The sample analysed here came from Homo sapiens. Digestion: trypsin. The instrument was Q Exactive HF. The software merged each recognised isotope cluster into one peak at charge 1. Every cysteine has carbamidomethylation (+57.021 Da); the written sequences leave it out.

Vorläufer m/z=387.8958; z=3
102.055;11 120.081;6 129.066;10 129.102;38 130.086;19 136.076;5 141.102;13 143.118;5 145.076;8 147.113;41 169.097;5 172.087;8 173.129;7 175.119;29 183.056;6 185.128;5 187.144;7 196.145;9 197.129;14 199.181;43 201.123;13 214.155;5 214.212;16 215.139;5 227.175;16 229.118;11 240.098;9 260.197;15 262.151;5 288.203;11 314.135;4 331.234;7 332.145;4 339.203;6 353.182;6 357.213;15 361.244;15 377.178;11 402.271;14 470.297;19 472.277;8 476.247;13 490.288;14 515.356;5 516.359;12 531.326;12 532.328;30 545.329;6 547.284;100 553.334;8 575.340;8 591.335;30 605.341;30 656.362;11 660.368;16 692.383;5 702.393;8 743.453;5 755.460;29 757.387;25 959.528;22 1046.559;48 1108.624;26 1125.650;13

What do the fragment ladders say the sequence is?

Precursor at m/z 387.8958 and 3+, hence neutral mass 1160.666 Da.

y ions in order from the C-terminus, measured from water plus a proton (19.018):
y1 147.113: +128.095 = K
y2 260.197: +113.084 = L/I
y3 361.244: +101.047 = T
y4 490.288: +129.044 = E
y5 591.335: +101.047 = T
y6 692.383: +101.048 = T
Delta mass, final y ion to intact peptide (MH+): 469.29 = residues left unassigned

b ions, from the N-terminus, starting at a proton (1.007):
b ion 357.213: +356.206 = residues left unassigned
b ion 470.297: +113.084 = L/I

These singly charged ions give only part of the sequence: [356.206 Da]LTTETLK. Read L as L or I.

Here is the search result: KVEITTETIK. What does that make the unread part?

Gap 356.206 -> KVE (356.206)
Calculated mass 1160.665 Da; observed 1160.666 Da.

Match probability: 99%
Labelled peaks:
147.11 y1
260.20 y2
361.24 y3
490.29 y4
591.34 y5
692.38 y6
357.21 b3
470.30 b4
129.10 y1-H2O
130.09 y1-NH3
472.28 y4-H2O
339.20 b3-H2O
553.33 b5-H2O
314.14 internal TTE-H2O
332.15 internal TTE
102.06 imm(E)